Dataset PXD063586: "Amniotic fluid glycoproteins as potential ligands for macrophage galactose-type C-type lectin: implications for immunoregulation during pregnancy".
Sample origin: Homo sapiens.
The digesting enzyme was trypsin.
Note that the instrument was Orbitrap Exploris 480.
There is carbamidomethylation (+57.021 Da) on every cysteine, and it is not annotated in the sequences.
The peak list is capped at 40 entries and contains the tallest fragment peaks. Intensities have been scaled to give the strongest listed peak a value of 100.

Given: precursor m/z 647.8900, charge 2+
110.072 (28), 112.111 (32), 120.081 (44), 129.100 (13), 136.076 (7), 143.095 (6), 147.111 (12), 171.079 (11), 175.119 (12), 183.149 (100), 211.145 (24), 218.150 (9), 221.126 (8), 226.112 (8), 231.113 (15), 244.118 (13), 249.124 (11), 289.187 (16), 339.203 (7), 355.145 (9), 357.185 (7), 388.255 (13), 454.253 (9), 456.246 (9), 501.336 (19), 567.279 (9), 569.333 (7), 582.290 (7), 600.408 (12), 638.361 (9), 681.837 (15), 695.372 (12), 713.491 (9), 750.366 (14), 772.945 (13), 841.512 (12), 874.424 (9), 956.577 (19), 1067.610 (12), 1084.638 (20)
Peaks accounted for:
ion	m/z
a2	183.149
b2	211.145
y10	1084.638
y9	956.577
y5	501.336
y3	289.187
y4	388.255
y6	600.408
y10-NH3	1067.610
y1	147.111
b6	695.372
y7	713.491
int(DQLV)	456.246
y2	218.150
b5	582.290
b3	339.203
Best candidate: (+26)-ALQDQLVLVAAK
Assignment confidence: fair